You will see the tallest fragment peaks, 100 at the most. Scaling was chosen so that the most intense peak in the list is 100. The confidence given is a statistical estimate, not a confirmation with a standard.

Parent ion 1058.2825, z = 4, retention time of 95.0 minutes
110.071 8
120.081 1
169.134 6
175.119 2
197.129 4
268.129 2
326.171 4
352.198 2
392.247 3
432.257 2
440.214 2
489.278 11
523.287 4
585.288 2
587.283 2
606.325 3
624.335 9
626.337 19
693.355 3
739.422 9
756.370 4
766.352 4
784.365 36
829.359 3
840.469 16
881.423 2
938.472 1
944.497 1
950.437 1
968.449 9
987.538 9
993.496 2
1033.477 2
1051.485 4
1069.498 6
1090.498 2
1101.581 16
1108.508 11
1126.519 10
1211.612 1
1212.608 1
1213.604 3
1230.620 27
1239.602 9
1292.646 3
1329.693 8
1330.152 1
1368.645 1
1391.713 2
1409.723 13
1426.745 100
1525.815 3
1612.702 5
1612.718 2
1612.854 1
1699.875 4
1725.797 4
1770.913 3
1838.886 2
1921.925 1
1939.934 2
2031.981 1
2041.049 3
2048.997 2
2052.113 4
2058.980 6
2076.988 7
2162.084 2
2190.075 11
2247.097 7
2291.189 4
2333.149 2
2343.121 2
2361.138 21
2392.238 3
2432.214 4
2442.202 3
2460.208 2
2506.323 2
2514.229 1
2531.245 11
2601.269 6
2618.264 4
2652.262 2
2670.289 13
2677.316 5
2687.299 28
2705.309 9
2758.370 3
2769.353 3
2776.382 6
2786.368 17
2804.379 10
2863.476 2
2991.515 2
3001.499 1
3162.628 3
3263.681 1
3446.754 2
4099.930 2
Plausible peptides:
1. (tmtpro)-SMTC(cam)PSTGLEEDILTHIGNVASSVPVENFTIHGGLSR - very strong
Modifications: a TMTpro tag on the N-terminus and carbamidomethylation on C4
Calculated mass: 4229.1057 Da
Intensity explained: 90%
Bonds covered: 33 of 36
Observed mass: 4229.101 Da
Fragment matches: {"110.071": "immonium H", "120.081": "immonium F", "169.134": "internal-VP-CO", "175.119": "y1+", "197.129": "internal-VP", "326.171": "internal-PVE", "352.198": "internal-LTH", "392.247": "b1+", "432.257": "y4+", "440.214": "internal-PVEN", "489.278": "y5+", "523.287": "b2+", "585.288": "internal-PSTGLE", "587.283": "internal-PVENF", "606.325": "b3-H2O+", "624.335": "b3+", "626.337": "y6+", "739.422": "y7+", "756.370": "a4+", "766.352": "b4-H2O+", "784.365": "b4+", "840.469": "y8+", "881.423": "b5+", "950.437": "b6-H2O+", "968.449": "b6+", "987.538": "y9+", "1051.485": "b7-H2O+", "1069.498": "b7+", "1101.581": "y10+", "1108.508": "b8-H2O+", "1126.519": "b8+", "1211.612": "a9+", "1212.608": "y11-H2O+", "1213.604": "y11-NH3+", "1230.620": "y11+", "1239.602": "b9+", "1329.693": "y12+", "1368.645": "b10+", "1409.723": "y13-NH3+", "1426.745": "y13+", "1525.815": "y14+", "1612.718": "b12+", "1612.854": "y15+", "1699.875": "y16+", "1725.797": "b13+", "1770.913": "y17+", "1838.886": "b14+", "1921.925": "b15-H2O+", "1939.934": "b15+", "2041.049": "y20+", "2048.997": "a16+", "2058.980": "b16-H2O+", "2076.988": "b16+", "2162.084": "a17+", "2190.075": "b17+", "2247.097": "b18+", "2291.189": "y22+", "2333.149": "a19+", "2343.121": "b19-H2O+", "2361.138": "b19+", "2392.238": "y23+", "2432.214": "a20+", "2442.202": "b20-H2O+", "2460.208": "b20+", "2514.229": "b21-NH3+", "2531.245": "b21+", "2601.269": "b22-NH3+", "2618.264": "b22+", "2677.316": "a23+", "2687.299": "b23-H2O+", "2705.309": "b23+", "2776.382": "a24+", "2786.368": "b24-H2O+", "2804.379": "b24+", "2991.515": "y28+", "3446.754": "y33+"}

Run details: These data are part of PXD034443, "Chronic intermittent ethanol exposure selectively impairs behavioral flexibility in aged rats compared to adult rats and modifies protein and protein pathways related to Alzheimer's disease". The sample originates from Rattus norvegicus. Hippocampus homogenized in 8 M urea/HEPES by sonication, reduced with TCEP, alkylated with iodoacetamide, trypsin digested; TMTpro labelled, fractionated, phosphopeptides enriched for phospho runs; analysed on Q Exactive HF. Recorded for this sample: material: hippocampus; time: aged (70 weeks old at start); tmt mix: ethanol gavage and water gavage rats; fraction: 7. The protease here was trypsin. Acquired on Q Exactive HF.